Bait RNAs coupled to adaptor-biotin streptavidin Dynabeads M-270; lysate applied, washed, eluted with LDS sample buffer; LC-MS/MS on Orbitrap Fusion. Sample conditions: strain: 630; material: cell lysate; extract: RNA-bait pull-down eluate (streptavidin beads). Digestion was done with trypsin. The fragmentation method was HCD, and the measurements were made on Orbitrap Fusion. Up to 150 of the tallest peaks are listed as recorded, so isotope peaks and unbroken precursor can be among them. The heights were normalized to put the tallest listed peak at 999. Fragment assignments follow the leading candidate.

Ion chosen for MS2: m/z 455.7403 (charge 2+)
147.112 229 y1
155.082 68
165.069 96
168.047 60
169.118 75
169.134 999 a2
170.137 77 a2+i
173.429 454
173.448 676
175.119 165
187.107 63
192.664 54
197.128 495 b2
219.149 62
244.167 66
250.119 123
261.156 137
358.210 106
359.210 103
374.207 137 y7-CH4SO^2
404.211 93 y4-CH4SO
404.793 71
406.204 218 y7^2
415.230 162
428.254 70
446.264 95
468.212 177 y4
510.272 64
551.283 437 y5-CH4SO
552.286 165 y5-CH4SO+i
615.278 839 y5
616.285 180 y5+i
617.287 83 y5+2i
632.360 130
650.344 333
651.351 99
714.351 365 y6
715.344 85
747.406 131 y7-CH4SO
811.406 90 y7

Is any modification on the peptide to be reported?
Yes, modified as follows: oxidation on M6.

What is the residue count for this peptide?
Residues: 8.

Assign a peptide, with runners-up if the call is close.
VPVFSM(+15.99)SK
Est. probability: 0.99

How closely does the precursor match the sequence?
Error in ppm: +3.4 (calculated m/z 455.7388).

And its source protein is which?
Carbamoyl phosphate synthase large chain (carB1, Q181J0), residues 888 to 895 (shared; other genes: 1).

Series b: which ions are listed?
b2.